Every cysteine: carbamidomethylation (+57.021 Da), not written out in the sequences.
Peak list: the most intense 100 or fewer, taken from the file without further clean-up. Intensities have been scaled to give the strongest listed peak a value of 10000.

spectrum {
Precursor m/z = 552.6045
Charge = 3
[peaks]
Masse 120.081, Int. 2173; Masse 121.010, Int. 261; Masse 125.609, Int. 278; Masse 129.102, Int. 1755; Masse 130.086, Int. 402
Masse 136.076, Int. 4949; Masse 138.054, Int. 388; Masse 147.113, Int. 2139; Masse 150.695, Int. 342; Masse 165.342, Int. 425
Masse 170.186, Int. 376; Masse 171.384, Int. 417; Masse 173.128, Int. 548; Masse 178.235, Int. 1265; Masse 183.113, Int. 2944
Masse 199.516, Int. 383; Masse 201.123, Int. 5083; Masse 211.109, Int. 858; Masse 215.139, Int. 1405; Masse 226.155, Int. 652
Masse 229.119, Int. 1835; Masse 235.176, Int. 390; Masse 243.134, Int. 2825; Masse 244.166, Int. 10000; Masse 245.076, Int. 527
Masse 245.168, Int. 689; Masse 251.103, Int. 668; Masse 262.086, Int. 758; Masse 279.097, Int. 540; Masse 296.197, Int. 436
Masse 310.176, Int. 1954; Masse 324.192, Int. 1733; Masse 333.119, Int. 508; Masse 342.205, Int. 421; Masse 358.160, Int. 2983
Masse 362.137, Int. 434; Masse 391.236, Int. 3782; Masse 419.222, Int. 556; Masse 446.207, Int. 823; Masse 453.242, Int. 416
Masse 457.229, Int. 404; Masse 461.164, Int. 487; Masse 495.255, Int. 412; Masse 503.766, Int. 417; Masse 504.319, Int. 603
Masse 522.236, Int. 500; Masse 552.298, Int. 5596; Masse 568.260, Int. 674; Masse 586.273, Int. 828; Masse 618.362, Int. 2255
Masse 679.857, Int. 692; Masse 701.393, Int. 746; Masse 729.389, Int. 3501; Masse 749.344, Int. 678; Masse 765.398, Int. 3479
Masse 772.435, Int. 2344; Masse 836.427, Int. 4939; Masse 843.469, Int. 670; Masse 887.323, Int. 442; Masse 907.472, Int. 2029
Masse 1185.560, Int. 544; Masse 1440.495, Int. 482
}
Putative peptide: EVLEDYAAM(+15.99)NLFPK - very strong
Mods: oxidation on M9; Elemental formula: C75H114N16O24S; Calculated monoisotopic mass: 1654.7913 Da; Share of listed intensity explained: 73%; Backbone bonds with an ion: 12 of 13; Species: Trichoplusia ni; Measured neutral mass: 1654.792 Da; Residues whose order the peaks leave open: E1-V2
Annotated peaks: 147.113 y1, 244.166 y2, 391.236 y3, 504.319 y4, 618.362 y5, 765.398 y6, 836.427 y7, 907.472 y8, 1185.560 y10, 229.119 b2, 342.205 b3, 586.273 b5, 749.344 b6, 129.102 y1-18, 130.086 y1-17, 226.155 y2-18, 772.435 y7-64, 843.469 y8-64, 211.109 b2-18, 324.192 b3-18, 568.260 b5-18, 201.123 a2, 215.139 LE-28 internal, 243.134 LE internal, 245.076 ED internal, 251.103 DY-28 internal, 262.086 M(+15.99)N internal, 279.097 DY internal, 358.160 LED internal, 446.207 AM(+15.99)NL internal, 457.229 VLED internal, 522.236 M(+15.99)NLF internal, 120.081 imm(F), 136.076 imm(Y), 245.168 y2 isotope

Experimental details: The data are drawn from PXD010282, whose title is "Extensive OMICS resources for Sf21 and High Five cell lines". Species in the dataset: Spodoptera frugiperda and Trichoplusia ni. Sample conditions: strain: High Five; material: cells; extract: tryptic peptides, high pH reversed-phase prefractionated; method: MaxQuant Andromeda peak list, HCD FTMS. Cleaved with trypsin. Note that fragments of known charge are reported as if singly charged.